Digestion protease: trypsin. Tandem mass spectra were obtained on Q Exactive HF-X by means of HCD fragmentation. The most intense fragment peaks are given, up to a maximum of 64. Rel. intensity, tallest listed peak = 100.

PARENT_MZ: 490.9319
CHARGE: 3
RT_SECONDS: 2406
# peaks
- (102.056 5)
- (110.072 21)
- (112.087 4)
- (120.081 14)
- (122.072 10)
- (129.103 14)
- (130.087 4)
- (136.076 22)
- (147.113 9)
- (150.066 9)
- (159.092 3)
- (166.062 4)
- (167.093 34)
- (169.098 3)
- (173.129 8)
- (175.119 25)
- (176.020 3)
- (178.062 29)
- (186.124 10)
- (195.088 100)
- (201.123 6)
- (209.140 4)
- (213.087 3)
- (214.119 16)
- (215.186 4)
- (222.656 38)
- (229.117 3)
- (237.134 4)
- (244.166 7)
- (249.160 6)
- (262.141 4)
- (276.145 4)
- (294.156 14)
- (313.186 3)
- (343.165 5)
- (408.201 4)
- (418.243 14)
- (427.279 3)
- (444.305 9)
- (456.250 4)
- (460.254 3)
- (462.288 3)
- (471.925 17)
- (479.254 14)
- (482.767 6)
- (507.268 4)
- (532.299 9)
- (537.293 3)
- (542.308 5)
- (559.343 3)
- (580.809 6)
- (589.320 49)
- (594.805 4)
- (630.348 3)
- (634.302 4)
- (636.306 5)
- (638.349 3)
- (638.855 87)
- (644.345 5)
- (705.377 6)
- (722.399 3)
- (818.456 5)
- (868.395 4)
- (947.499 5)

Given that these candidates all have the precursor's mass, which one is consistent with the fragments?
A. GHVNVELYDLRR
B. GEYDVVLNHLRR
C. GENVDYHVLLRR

Candidate A: GHVNVELYDLRR. Matching b and y ions: 14 for A, 3 for B and 3 for C.

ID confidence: high, 99%
Ions assigned:
imm(E) 102.056
imm(H) 110.072
imm(R-NH3) 112.087
imm(Y) 136.076
a2 167.093
y1 175.119
internal VN-CO 186.124
b2 195.088
internal VE-CO 201.123
internal HV-CO 209.140
internal VN 214.119
y3++ 222.656
internal VE 229.117
internal HV 237.134
b3-H2O 276.145
b3 294.156
internal VNV 313.186
b4 408.201
y6++ 418.243
y3-NH3 427.279
y3 444.305
y11+++ 471.925
y7++ 482.767
b5 507.268
y8++ 532.299
y4-NH3 542.308
y9-NH3++ 580.809
y9++ 589.320
y10-NH3++ 630.348
b6 636.306
y10++ 638.855
y5 722.399
y6-NH3 818.456
y7-NH3 947.499